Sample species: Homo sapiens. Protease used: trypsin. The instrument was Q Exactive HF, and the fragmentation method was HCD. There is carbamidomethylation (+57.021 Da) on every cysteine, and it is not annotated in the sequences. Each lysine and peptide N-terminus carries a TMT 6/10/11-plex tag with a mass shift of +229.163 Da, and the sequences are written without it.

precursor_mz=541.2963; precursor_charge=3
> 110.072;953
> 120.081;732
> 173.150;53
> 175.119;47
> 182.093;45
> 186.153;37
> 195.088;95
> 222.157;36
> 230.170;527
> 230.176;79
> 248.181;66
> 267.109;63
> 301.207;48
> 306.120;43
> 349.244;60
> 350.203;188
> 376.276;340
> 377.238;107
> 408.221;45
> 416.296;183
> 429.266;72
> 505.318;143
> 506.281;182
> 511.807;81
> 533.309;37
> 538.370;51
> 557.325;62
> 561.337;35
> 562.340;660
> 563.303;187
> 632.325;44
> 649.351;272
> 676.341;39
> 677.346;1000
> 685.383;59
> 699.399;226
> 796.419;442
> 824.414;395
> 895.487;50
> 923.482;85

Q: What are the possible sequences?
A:
1. FEGNFVHGEK (0.99)

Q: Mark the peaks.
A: 376.276: y1, 505.318: y2, 562.340: y3, 699.399: y4, 350.203: y4 2+, 377.238: b1, 506.281: b2, 563.303: b3, 677.346: b4, 824.414: b5, 923.482: b6, 349.244: a1, 649.351: a4, 796.419: a5, 895.487: a6, 195.088: int HG, 110.072: H immonium, 120.081: F immonium, 230.170: tag ion

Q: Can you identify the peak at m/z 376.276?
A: The m/z 376.276 peak is y1, meaning the last residue (K), charge 1+.

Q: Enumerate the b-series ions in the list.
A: b1, b2, b3, b4, b5 and b6.